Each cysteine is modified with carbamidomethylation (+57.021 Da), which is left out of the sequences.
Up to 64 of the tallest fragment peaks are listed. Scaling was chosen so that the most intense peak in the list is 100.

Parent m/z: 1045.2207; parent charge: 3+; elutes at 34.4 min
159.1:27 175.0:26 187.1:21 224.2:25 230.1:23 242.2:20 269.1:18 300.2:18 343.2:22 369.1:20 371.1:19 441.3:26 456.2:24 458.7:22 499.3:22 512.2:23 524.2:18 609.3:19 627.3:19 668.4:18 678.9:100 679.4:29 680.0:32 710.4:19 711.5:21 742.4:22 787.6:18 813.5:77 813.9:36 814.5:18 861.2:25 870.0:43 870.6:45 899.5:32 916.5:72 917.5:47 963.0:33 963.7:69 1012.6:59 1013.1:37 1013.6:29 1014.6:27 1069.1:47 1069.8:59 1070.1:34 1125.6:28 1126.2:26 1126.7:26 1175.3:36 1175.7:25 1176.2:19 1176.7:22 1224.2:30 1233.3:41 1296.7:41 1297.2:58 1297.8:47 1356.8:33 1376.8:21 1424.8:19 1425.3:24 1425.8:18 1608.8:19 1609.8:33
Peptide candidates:
  SAAGPSAGADVILVGELPGDVLLDESVGNVRR [good]
PTMs: none; Share of listed intensity explained: 42%; Backbone bonds with an ion: 15 of 31
Matched peaks: {"678.9": "y12++", "813.5": "y15++", "916.5": "y8", "1012.6": "y19++", "1069.1": "y20++", "917.5": "y8 isotope", "870.0": "y16++", "1296.7": "y25++", "1175.3": "y22++", "1356.8": "y12", "963.0": "y18++", "1125.6": "y21++", "159.1": "b2", "175.0": "y1", "861.2": "y16-H2O++", "230.1": "b3", "458.7": "y8++", "499.3": "b12++", "1608.8": "y15-NH3", "524.2": "b7-H2O", "269.1": "b4-H2O", "787.6": "y7", "300.2": "b8++"}

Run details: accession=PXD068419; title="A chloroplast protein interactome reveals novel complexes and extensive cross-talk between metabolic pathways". The biological source of the sample is Chlamydomonas reinhardtii. The sample: material: cells; genotype: expressing Venus-3xFLAG-tagged chloroplast protein; treatment: anti-FLAG affinity purification; medium: TP medium, air bubbling, 150 umol photons m-2 s-1 light; extract: FLAG pull-down eluate, in-gel tryptic digest. Proteins were cut into peptides with trypsin. Instrument | Orbitrap Fusion Lumos. Fragment tolerance: 0.5 m/z.